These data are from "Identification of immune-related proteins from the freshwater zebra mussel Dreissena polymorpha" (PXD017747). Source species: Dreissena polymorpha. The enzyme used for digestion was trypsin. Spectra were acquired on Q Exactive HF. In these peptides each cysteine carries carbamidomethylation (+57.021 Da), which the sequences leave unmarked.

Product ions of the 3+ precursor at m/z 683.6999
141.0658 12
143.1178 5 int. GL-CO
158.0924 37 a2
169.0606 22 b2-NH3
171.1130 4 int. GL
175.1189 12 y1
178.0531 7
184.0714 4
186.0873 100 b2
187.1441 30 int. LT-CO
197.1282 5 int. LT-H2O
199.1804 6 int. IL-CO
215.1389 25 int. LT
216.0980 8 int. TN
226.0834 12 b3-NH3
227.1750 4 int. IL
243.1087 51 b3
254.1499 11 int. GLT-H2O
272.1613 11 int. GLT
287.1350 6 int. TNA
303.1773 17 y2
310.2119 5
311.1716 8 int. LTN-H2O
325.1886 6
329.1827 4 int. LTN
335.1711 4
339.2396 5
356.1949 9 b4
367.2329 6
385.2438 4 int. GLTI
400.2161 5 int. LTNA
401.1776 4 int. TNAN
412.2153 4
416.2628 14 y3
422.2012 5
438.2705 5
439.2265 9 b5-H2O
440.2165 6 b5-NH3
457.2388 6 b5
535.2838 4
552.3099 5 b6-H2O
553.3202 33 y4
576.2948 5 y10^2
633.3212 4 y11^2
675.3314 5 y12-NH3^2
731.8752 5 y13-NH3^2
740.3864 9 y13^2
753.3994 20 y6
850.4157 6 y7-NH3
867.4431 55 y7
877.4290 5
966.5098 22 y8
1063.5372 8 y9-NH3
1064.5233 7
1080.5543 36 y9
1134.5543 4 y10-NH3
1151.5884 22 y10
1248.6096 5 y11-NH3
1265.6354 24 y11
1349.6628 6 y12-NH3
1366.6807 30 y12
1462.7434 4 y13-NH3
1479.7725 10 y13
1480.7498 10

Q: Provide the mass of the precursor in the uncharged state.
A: 2048.078 Da, i.e. (m/z − 1.00728) × 3.

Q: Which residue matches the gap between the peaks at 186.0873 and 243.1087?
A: The gap is 57.0214, which matches glycine (G), residue mass 57.0215.

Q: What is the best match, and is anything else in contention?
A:
#1 NAGLTILTNANVNAEHIQR: 99%

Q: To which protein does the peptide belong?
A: NTR domain-containing protein (DPMN_187031, A0A9D4DN93), residues 412 to 430 (not unique: other genes encoding it, 1).

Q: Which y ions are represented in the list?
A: y1, y2, y3, y4, y6, y7, y8, y9, y10, y11, y12 and y13.

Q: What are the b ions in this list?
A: b2, b3, b4 and b5.

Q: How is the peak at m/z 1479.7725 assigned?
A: The peak at m/z 1479.7725 is assigned to y13, which represents the last 13 residues (LTNANVNAEHIQR), charge 1+.